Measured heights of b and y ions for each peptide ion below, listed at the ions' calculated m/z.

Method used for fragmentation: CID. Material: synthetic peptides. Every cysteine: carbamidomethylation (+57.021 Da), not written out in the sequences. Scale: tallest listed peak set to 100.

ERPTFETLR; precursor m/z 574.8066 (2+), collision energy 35
175.119 : 3 <y1>
286.151 : 12 <b2>
288.203 : 1 <y2>
316.164 : 1 <b5^2>
333.184 : 1 <y5^2>
380.685 : 1 <b6^2>
383.204 : 1 <b3>
389.251 : 12 <y3>
431.209 : 1 <b7^2>
432.235 : 8 <y7^2>
484.251 : 1 <b4>
487.751 : 1 <b8^2>
510.285 : 100 <y8^2>
518.293 : 3 <y4>
631.320 : 2 <b5>
665.362 : 4 <y5>
760.362 : 12 <b6>
766.409 : 3 <y6>
861.410 : 4 <b7>
863.462 : 56 <y7>
974.494 : 9 <b8>

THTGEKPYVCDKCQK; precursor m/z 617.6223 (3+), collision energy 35
199.095 : 1 <b4^2>
218.105 : 1 <y3^2>
239.114 : 21 <b2>
275.171 : 1 <y2>
282.152 : 1 <y4^2>
339.666 : 1 <y5^2>
340.162 : 4 <b3>
376.190 : 1 <b7^2>
397.183 : 1 <b4>
419.681 : 1 <y6^2>
435.202 : 3 <y3>
457.722 : 1 <b8^2>
469.215 : 1 <y7^2>
507.256 : 1 <b9^2>
526.226 : 3 <b5>
563.297 : 11 <y4>
599.273 : 4 <y9^2>
644.785 : 4 <b11^2>
654.321 : 3 <b6>
663.321 : 7 <y10^2>
678.324 : 3 <y5>
708.832 : 1 <b12^2>
727.842 : 1 <y11^2>
756.353 : 46 <y12^2>
788.848 : 7 <b13^2>
806.877 : 100 <y13^2>
838.355 : 6 <y6>
852.877 : 7 <b14^2>
875.406 : 1 <y14^2>
914.437 : 1 <b8>
937.423 : 3 <y7>
1013.505 : 1 <b9>
1100.486 : 1 <y8>
1173.536 : 1 <b10>
1197.539 : 4 <y9>
1288.563 : 1 <b11>

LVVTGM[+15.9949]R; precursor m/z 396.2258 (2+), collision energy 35
175.119 : 1 <y1>
213.160 : 42 <b2>
240.615 : 1 <y4^2>
290.150 : 11 <y5^2>
312.228 : 11 <b3>
322.154 : 1 <y2>
339.684 : 1 <y6^2>
379.176 : 13 <y3>
413.276 : 6 <b4>
470.297 : 1 <b5>
480.223 : 26 <y4>
579.292 : 100 <y5>
617.333 : 1 <b6>
678.360 : 2 <y6>

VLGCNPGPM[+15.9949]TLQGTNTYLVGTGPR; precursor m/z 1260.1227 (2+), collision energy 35
430.212 : 1 <b4>
430.241 : 1 <y4>
487.262 : 21 <y5>
544.255 : 2 <b5>
586.331 : 10 <y6>
618.323 : 1 <y12^2>
641.308 : 1 <b6>
682.352 : 1 <y13^2>
698.329 : 2 <b7>
699.415 : 12 <y7>
738.894 : 1 <y14^2>
789.418 : 1 <y15^2>
795.382 : 1 <b8>
862.478 : 7 <y8>
911.462 : 4 <y17^2>
939.973 : 2 <y18^2>
942.417 : 2 <b9>
963.526 : 8 <y9>
988.499 : 100 <y19^2>
1043.465 : 3 <b10>
1045.520 : 10 <y20^2>
1077.569 : 11 <y10>
1125.536 : 3 <y21^2>
1154.047 : 17 <y22^2>
1156.549 : 9 <b11>
1178.616 : 7 <y11>
1210.589 : 4 <y23^2>
1235.638 : 37 <y12>
1284.608 : 7 <b12>
1341.629 : 2 <b13>
1363.696 : 29 <y13>
1442.677 : 3 <b14>
1476.781 : 9 <y14>
1556.720 : 2 <b15>
1577.828 : 10 <y15>
1657.767 : 3 <b16>
1724.864 : 1 <y16>
1820.831 : 4 <b17>
1821.916 : 12 <y17>
1878.938 : 5 <y18>
1933.915 : 3 <b18>
1975.991 : 16 <y19>

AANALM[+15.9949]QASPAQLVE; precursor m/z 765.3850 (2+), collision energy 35
247.129 : 9 <y2>
257.124 : 2 <b3>
328.162 : 4 <b4>
360.213 : 8 <y3>
441.246 : 12 <b5>
488.271 : 8 <y4>
559.309 : 2 <y5>
588.281 : 34 <b6>
656.361 : 100 <y6>
716.340 : 18 <b7>
743.393 : 99 <y7>
787.377 : 74 <b8>
814.430 : 13 <y8>
874.409 : 88 <b9>
942.489 : 44 <y9>
971.461 : 2 <b10>
1042.499 : 16 <b11>
1089.525 : 20 <y10>
1170.557 : 28 <b12>
1202.609 : 4 <y11>
1273.646 : 3 <y12>
1283.641 : 39 <b13>
1382.710 : 2 <b14>

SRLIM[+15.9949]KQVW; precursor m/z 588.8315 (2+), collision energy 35
205.097 : 39 <y1>
244.140 : 5 <b2>
304.166 : 11 <y2>
309.176 : 1 <b5^2>
354.181 : 1 <y5^2>
357.224 : 6 <b3>
373.223 : 5 <b6^2>
410.723 : 8 <y6^2>
432.224 : 4 <y3>
437.252 : 20 <b7^2>
467.265 : 3 <y7^2>
470.309 : 34 <b4>
486.787 : 100 <b8^2>
545.315 : 5 <y8^2>
560.319 : 47 <y4>
617.344 : 25 <b5>
707.354 : 4 <y5>
745.439 : 27 <b6>
820.439 : 13 <y6>
873.497 : 24 <b7>
933.523 : 3 <y7>
972.566 : 40 <b8>
1089.624 : 1 <y8>

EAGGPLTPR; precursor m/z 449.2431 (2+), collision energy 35
175.119 : 3 <y1>
201.087 : 2 <b2>
258.108 : 1 <b3>
272.172 : 97 <y2>
292.182 : 27 <y5^2>
315.130 : 2 <b4>
320.692 : 3 <y6^2>
349.203 : 10 <y7^2>
373.219 : 100 <y3>
384.722 : 1 <y8^2>
412.183 : 1 <b5>
486.303 : 3 <y4>
525.267 : 2 <b6>
583.356 : 17 <y5>
626.314 : 5 <b7>
640.378 : 2 <y6>
697.399 : 10 <y7>
723.367 : 1 <b8>
768.436 : 1 <y8>

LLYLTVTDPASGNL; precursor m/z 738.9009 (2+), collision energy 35
227.175 : 2 <b2>
246.145 : 1 <y2>
303.166 : 3 <y3>
390.198 : 23 <y4>
390.239 : 23 <b3>
461.235 : 2 <y5>
503.323 : 15 <b4>
558.288 : 100 <y6>
604.370 : 26 <b5>
673.315 : 99 <y7>
703.439 : 63 <b6>
774.363 : 73 <y8>
804.487 : 30 <b7>
873.431 : 33 <y9>
919.513 : 86 <b8>
974.479 : 33 <y10>
1016.566 : 2 <b9>
1087.563 : 30 <y11>
1087.603 : 30 <b10>
1174.635 : 10 <b11>
1231.657 : 6 <b12>
1250.626 : 1 <y12>
1345.700 : 5 <b13>
1363.710 : 1 <y13>

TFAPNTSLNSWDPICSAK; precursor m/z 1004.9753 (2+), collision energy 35
305.182 : 1 <y3>
417.213 : 1 <b4>
465.213 : 8 <y4>
531.256 : 2 <b5>
532.247 : 2 <y9^2>
578.297 : 1 <y5>
589.269 : 2 <y10^2>
632.304 : 5 <b6>
675.349 : 37 <y6>
689.327 : 3 <y12^2>
719.336 : 4 <b7>
790.376 : 18 <y7>
796.872 : 5 <y14^2>
832.420 : 6 <b8>
845.399 : 100 <y15^2>
880.917 : 54 <y16^2>
946.463 : 11 <b9>
954.451 : 6 <y17^2>
976.456 : 55 <y8>
1033.495 : 1 <b10>
1063.488 : 15 <y9>
1177.531 : 16 <y10>
1219.574 : 6 <b11>
1290.615 : 12 <y11>
1334.601 : 13 <b12>
1377.647 : 11 <y12>
1431.654 : 1 <b13>
1478.694 : 5 <y13>
1544.738 : 5 <b14>
1592.737 : 2 <y14>
1689.790 : 3 <y15>
1704.769 : 1 <b15>
1760.827 : 2 <y16>
1791.801 : 1 <b16>
1862.838 : 1 <b17>

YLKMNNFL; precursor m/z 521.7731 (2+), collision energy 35
268.649 : 1 <b4^2>
277.155 : 36 <b2>
279.170 : 19 <y2>
382.692 : 4 <b6^2>
383.699 : 1 <y6^2>
393.213 : 4 <y3>
405.250 : 10 <b3>
440.241 : 1 <y7^2>
456.226 : 99 <b7^2>
507.256 : 5 <y4>
536.290 : 7 <b4>
638.297 : 9 <y5>
650.333 : 7 <b5>
764.376 : 28 <b6>
766.392 : 100 <y6>
879.476 : 5 <y7>
911.444 : 36 <b7>

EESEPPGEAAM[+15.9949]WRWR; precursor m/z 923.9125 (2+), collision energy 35
346.124 : 1 <b3>
361.198 : 2 <y2>
475.167 : 1 <b4>
496.748 : 2 <y7^2>
517.299 : 1 <y3>
561.269 : 1 <y8^2>
572.220 : 1 <b5>
589.780 : 1 <y9^2>
638.306 : 1 <y10^2>
686.833 : 100 <y11^2>
703.379 : 1 <y4>
726.294 : 1 <b7>
743.817 : 1 <b13^2>
751.354 : 2 <y12^2>
794.870 : 26 <y13^2>
850.414 : 4 <y5>
855.337 : 8 <b8>
859.391 : 16 <y14^2>
926.374 : 1 <b9>
992.488 : 7 <y7>
997.411 : 1 <b10>
1121.531 : 1 <y8>
1144.446 : 1 <b11>
1178.552 : 1 <y9>
1275.605 : 1 <y10>
1330.526 : 1 <b12>
1372.658 : 1 <y11>
1486.627 : 1 <b13>
1588.733 : 1 <y13>
1672.706 : 2 <b14>

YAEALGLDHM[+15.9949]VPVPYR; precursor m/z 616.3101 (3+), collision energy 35
175.119 : 1 <y1>
218.121 : 1 <y3^2>
235.108 : 13 <b2>
267.655 : 1 <y4^2>
316.182 : 12 <y5^2>
338.182 : 1 <y2>
364.150 : 8 <b3>
435.187 : 21 <b4>
435.235 : 21 <y3>
439.234 : 1 <y7^2>
485.735 : 1 <b9^2>
507.763 : 4 <y8^2>
534.303 : 2 <y4>
548.271 : 16 <b5>
559.253 : 13 <b10^2>
565.277 : 12 <y9^2>
605.293 : 3 <b6>
608.787 : 10 <b11^2>
621.819 : 1 <y10^2>
631.356 : 77 <y5>
650.329 : 85 <y11^2>
657.313 : 3 <b12^2>
706.848 : 42 <b13^2>
706.871 : 42 <y12^2>
718.377 : 3 <b7>
730.425 : 2 <y6>
742.390 : 41 <y13^2>
755.374 : 1 <b14^2>
806.911 : 100 <y14^2>
833.404 : 2 <b8>
836.906 : 1 <b15^2>
842.430 : 16 <y15^2>
877.460 : 1 <y7>
970.463 : 1 <b9>
1014.519 : 1 <y8>
1117.498 : 2 <b10>
1129.546 : 1 <y9>
1216.567 : 6 <b11>
1299.651 : 1 <y11>
1412.688 : 1 <b13>
1412.735 : 1 <y12>